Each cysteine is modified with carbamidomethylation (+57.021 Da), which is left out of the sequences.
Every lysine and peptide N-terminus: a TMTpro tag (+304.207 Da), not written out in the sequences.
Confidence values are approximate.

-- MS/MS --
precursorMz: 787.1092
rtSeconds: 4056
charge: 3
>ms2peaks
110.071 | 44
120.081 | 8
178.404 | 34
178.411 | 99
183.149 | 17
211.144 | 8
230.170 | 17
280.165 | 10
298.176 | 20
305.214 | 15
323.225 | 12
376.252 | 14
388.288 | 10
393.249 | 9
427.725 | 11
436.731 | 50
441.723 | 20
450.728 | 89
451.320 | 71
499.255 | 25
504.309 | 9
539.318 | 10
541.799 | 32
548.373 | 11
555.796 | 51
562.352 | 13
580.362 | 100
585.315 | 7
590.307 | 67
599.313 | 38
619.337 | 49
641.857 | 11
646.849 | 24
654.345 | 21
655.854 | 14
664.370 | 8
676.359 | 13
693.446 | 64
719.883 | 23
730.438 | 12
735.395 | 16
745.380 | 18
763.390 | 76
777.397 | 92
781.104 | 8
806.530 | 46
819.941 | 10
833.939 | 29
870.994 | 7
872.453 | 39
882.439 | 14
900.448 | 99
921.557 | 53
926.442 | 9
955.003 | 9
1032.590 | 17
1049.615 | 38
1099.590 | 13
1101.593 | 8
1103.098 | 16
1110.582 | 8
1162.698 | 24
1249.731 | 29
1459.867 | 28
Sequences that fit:
1. AQDGSHPLSLQDLIEK, 0.99
Elemental formula: C91[13C]14H173N23[15N]4O33 | Mass error: +0.7 ppm | Matched intensity: 80% | Bonds covered: 15 of 15 | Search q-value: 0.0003 | Protein's organism: Homo sapiens | Precursor neutral mass: 2358.306 Da | Order not shown by the fragments: none
Peak assignments: {"110.07": "Imm-H", "183.15": "internal PL-CO", "211.14": "internal PL", "280.17": "internal PLS-H2O", "298.18": "internal PLS", "305.21": "cleaved tag", "376.25": "b1", "441.72": "b6-H2O 2+", "450.73": "b6 2+", "451.32": "y1", "499.26": "b7 2+", "504.31": "b2", "539.32": "internal PLSLQ", "555.80": "b8 2+", "562.35": "y2-H2O", "580.36": "y2", "590.31": "b9-H2O 2+", "599.31": "b9 2+", "619.34": "b3", "646.85": "b10-H2O 2+", "654.35": "internal PLSLQD", "655.85": "b10 2+", "676.36": "b4", "693.45": "y3", "719.88": "b11 2+", "730.44": "y10 2+", "735.40": "a5", "745.38": "b5-H2O", "763.39": "b5", "777.40": "b12 2+", "781.10": "p-H2O 3+", "806.53": "y4", "833.94": "b13 2+", "870.99": "y13 2+", "872.45": "a6", "882.44": "b6-H2O", "900.45": "b6", "921.56": "y5", "955.00": "b15 2+", "1032.59": "y6-NH3", "1049.62": "y6", "1110.58": "b8", "1162.70": "y7", "1249.73": "y8", "1459.87": "y10"}

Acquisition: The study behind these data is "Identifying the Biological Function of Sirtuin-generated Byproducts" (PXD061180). Organism of origin: Homo sapiens. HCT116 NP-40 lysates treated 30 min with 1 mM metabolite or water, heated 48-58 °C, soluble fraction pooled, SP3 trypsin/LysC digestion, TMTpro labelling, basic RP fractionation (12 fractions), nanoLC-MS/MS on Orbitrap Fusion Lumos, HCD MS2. The peptides result from digestion with trypsin. Run on Orbitrap Fusion Lumos, fragmented with HCD.